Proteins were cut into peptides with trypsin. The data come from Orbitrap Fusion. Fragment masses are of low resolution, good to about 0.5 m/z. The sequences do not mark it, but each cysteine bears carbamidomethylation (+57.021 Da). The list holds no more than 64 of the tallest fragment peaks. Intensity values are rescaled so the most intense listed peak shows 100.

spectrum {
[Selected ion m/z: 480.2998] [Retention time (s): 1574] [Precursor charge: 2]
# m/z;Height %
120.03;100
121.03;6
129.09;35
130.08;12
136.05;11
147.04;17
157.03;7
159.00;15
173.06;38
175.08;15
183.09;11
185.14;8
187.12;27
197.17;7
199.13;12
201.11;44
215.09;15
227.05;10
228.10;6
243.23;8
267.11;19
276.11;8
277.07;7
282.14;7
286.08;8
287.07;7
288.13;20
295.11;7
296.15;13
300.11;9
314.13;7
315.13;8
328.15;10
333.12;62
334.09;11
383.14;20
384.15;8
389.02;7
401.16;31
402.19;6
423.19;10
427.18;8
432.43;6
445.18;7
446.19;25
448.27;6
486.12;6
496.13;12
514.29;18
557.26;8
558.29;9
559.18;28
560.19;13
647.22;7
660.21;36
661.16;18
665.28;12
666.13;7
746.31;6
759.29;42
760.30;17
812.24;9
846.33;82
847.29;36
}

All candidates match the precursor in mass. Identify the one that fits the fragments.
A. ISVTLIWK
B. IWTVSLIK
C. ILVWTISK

A (ISVTLIWK). Ion matches (b and y): 11 for A, 6 for B and 4 for C.

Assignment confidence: 0.99
Assigned peaks:
mz,ion
129.09,y1-H2O
147.04,y1
159.00,imm. W
173.06,a2
183.09,b2-H2O
201.11,b2
282.14,b3-H2O
300.11,b3
315.13,y2-H2O
333.12,y2
383.14,b4-H2O
401.16,b4
402.19,b4 13C
446.19,y3
496.13,b5-H2O
514.29,b5
559.18,y4
560.19,y4 13C
660.21,y5
661.16,y5 13C
759.29,y6
760.30,y6 13C
846.33,y7
847.29,y7 13C